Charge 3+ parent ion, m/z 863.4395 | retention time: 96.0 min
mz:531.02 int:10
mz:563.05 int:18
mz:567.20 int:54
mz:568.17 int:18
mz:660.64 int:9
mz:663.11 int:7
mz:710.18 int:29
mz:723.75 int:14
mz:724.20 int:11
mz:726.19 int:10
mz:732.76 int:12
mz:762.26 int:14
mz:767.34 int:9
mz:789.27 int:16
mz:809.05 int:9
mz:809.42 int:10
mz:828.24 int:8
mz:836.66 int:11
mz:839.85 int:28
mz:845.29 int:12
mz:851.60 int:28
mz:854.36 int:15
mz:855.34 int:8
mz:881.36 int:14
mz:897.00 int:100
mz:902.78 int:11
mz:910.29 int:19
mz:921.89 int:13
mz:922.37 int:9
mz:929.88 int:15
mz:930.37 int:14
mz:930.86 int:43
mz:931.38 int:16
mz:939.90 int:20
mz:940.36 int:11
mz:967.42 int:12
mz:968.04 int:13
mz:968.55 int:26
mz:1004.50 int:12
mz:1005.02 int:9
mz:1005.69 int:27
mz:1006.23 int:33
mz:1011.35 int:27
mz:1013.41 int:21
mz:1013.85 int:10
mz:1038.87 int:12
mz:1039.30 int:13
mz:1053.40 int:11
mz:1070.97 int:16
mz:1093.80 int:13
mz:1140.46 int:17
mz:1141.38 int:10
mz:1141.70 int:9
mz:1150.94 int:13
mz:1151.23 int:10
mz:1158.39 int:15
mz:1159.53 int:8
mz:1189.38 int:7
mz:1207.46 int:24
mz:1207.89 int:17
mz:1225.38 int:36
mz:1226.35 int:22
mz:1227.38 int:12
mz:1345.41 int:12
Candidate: TAAIQAHDAQIVTSGITTVFDC(+57.02)LR 0.90
Modified residues: carbamidomethylation on C22 | Chemical formula: C111H182N32O37S | Calculated monoisotopic mass: 2587.3064 Da | Share of listed intensity explained: 26% | Cleavages seen: 10 of 23 | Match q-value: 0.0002 | Residues whose order the peaks leave open: T1-T13, S14-G15
Peak assignments:
m/z 563.05: y_4
m/z 660.64: b_13++
m/z 710.18: y_5
m/z 732.76: b_15++
m/z 789.27: b_16++
m/z 809.42: y_6
m/z 839.85: b_17++
m/z 910.29: y_7
m/z 930.86: b_19-H2O++
m/z 1011.35: y_8
m/z 1013.41: b_20++
m/z 1070.97: b_21++
m/z 1150.94: b_22++
m/z 1207.46: b_23++

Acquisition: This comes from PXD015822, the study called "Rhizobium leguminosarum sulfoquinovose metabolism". Sample: Rhizobium cf. leguminosarum. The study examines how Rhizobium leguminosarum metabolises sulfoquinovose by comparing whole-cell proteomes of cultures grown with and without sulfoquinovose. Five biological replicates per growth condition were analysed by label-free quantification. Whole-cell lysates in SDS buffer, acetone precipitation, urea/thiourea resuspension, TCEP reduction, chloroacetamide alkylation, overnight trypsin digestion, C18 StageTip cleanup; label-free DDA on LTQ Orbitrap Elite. Experimental condition: material: whole cell lysate; treatment: sulfoquinovose. The digest was prepared with trypsin. Fragmentation was carried out by CID, with LTQ Orbitrap Elite as the instrument. MS2 resolution: low (0.5 m/z tolerance).